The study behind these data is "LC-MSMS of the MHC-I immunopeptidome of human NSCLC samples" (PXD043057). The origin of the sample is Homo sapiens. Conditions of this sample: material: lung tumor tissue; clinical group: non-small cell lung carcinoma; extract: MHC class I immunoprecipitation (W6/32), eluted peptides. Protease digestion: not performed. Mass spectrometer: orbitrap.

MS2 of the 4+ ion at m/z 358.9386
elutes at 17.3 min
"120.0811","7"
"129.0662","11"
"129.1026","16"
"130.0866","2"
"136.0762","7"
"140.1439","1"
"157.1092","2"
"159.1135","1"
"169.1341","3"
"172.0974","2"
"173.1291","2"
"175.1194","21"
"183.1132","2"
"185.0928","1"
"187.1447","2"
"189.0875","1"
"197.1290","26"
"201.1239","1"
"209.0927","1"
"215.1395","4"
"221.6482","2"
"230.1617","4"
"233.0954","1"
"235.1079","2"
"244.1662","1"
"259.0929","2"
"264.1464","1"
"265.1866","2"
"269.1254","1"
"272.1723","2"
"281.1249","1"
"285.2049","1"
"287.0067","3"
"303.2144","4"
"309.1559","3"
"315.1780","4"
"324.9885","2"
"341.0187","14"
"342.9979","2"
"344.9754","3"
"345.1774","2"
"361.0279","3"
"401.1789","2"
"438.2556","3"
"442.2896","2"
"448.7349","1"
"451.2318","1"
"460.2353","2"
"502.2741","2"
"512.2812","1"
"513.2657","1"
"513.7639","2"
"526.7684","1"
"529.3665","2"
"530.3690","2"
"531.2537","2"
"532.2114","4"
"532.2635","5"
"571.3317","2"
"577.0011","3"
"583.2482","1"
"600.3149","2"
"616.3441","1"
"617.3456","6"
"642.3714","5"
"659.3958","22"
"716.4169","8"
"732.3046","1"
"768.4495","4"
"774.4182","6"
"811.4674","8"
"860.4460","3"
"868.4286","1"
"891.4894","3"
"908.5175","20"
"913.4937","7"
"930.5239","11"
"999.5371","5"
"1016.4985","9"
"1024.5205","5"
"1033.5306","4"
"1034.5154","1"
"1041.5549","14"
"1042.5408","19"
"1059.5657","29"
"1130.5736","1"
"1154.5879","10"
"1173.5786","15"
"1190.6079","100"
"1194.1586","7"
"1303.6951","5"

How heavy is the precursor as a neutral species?
Applying (m/z − 1.00728) × 4 yields 1431.725 Da.

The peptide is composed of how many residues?
11 residues.

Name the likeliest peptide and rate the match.
EIMERDAERKR (prob. 99%)

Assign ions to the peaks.
* 175.1194 = y1
* 303.2144 = y2
* 230.1617 = y3++
* 659.3958 = y5
* 774.4182 = y6
* 930.5239 = y7
* 1059.5657 = y8
* 1190.6079 = y9
* 1303.6951 = y10
* 157.1092 = y1-H2O
* 285.2049 = y2-H2O
* 442.2896 = y3-NH3
* 221.6482 = y3-NH3++
* 571.3317 = y4-NH3
* 642.3714 = y5-NH3
* 913.4937 = y7-NH3
* 1041.5549 = y8-H2O
* 1042.5408 = y8-NH3
* 1173.5786 = y9-NH3
* 215.1395 = a2
* 401.1789 = internal ERD

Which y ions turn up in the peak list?
y1, y2, y3, y5, y6, y7, y8, y9 and y10.

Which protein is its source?
Nucleolar protein 14 (NOP14, P78316), residues 821 to 831.

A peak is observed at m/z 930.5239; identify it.
The peak at m/z 930.5239 is the ion y7, which here means the last 7 residues (RDAERKR), charge 1+.